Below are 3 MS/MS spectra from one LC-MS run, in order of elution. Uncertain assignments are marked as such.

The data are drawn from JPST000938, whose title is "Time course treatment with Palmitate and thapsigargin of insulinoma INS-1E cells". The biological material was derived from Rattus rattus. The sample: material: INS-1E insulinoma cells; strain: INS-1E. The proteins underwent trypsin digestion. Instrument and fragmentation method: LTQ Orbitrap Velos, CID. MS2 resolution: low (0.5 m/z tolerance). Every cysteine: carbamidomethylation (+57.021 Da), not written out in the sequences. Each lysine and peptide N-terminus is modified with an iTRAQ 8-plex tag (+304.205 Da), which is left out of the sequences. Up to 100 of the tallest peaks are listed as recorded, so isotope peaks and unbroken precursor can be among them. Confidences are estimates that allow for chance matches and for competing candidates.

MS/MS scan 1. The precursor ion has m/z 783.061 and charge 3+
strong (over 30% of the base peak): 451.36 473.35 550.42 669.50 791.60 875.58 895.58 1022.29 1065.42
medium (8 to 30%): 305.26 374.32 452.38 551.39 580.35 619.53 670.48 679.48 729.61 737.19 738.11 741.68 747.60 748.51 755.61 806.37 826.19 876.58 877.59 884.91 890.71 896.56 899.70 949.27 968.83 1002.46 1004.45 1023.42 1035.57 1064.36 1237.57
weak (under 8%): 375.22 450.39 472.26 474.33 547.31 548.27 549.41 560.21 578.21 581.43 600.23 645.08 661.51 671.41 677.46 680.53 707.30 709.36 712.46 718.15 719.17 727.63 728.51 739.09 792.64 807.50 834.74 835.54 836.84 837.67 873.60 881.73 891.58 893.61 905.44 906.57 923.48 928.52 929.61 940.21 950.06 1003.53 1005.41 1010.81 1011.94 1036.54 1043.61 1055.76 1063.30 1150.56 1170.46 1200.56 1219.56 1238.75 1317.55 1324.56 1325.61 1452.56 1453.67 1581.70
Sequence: none found
Neutral mass: 2346.161 Da

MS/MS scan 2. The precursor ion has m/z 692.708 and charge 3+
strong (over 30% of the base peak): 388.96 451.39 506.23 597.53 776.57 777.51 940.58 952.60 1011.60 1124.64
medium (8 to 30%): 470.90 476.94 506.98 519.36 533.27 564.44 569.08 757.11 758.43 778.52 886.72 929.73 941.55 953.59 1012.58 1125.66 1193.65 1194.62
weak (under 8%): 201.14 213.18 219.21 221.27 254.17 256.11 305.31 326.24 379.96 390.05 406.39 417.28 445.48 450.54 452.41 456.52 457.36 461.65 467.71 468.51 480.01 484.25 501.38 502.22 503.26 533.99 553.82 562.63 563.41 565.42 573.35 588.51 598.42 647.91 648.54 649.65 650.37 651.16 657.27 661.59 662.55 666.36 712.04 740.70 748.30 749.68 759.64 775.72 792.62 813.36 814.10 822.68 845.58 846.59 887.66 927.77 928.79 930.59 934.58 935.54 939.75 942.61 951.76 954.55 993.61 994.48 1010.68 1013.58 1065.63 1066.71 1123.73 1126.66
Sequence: TIEEYAICP(ox)DLK
Estimated probability: 0.75
Could also be: something unlisted (0.25)
Neutral mass: 2075.102 Da
Fragment matches: [(406.39, "b1+"), (451.39, "y1+"), (452.41, "y1+ iso1"), (470.90, "b5++"), (476.94, "y5++"), (501.38, "b2-H2O+"), (506.23, "b6++"), (519.36, "b2+"), (533.27, "y6++"), (564.44, "y2+"), (565.42, "y2+ iso1"), (569.08, "y7++"), (648.54, "b3+"), (650.37, "y8++"), (757.11, "b10++"), (792.62, "y4+"), (934.58, "y5-H2O+"), (940.58, "b5+"), (941.55, "b5+ iso1"), (952.60, "y5+"), (953.59, "y5+ iso1"), (993.61, "b6-H2O+"), (994.48, "b6-H2O+ iso1"), (1011.60, "b6+"), (1012.58, "b6+ iso1"), (1065.63, "y6+"), (1066.71, "y6+ iso1"), (1124.64, "b7+"), (1125.66, "b7+ iso1")]

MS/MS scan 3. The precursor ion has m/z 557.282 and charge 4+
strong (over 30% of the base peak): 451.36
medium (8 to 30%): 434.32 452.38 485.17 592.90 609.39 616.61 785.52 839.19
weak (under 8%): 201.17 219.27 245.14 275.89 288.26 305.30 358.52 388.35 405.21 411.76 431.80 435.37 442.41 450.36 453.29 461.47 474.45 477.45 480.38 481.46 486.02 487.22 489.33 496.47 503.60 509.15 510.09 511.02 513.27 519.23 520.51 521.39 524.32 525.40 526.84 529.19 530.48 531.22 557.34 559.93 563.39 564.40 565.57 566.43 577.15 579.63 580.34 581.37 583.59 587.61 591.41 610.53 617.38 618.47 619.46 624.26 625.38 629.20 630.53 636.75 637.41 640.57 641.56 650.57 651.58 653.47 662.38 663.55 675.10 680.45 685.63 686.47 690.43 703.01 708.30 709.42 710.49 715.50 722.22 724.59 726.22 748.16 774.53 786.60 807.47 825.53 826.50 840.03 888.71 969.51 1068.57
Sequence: EICVM(diox)VGFCDEVK
Estimated probability: 0.85
Could also be: something unlisted (0.15)
PTMs: dioxidation on M5
Formula: C81[13C]14H156N22[15N]2O30S3
Neutral mass: 2225.099 Da
Order not fixed by the main ion series: E1-M5, G7-E11
Fragment matches: [(434.32, "b1+ or y1-NH3+"), (451.36, "y1+"), (452.38, "y1+ iso1"), (485.17, "b5++"), (839.19, "b11++"), (969.51, "b5+"), (1068.57, "b6+")]